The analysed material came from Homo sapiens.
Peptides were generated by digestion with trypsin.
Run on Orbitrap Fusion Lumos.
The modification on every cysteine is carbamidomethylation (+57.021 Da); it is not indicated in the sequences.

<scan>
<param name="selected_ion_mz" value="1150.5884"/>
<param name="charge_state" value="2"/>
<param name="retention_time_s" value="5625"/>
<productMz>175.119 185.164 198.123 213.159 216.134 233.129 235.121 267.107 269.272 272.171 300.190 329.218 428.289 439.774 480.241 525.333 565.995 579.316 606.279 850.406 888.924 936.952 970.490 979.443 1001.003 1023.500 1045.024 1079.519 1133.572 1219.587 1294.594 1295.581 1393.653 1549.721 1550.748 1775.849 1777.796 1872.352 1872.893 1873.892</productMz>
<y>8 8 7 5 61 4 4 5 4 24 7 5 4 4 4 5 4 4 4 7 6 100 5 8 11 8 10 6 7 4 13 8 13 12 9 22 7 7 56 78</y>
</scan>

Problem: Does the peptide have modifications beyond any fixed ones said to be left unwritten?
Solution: No, nothing to report.

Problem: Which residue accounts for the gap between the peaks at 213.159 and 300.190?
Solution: Peak-to-peak difference 87.031; matches serine (S), residue mass 87.032.

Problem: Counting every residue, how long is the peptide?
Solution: The peptide is 21 residues long.

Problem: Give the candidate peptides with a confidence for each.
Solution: VLSKPPEGVVSEVEMLSSQER, probability 0.99

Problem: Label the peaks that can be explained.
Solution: 175.12 y1, 185.16 a2, 198.12 internal SK-H2O, 213.16 b2, 216.13 internal SK, 300.19 b3, 329.22 internal LSK, 428.29 b4, 480.24 internal PPEGV, 525.33 b5, 579.32 internal PPEGVV, 606.28 y5, 850.41 y7, 936.95 y17^2, 979.44 y8, 1001.00 y18^2, 1294.59 y11, 1393.65 y12, 1775.85 y16, 1872.89 y17, 1873.89 y17 iso1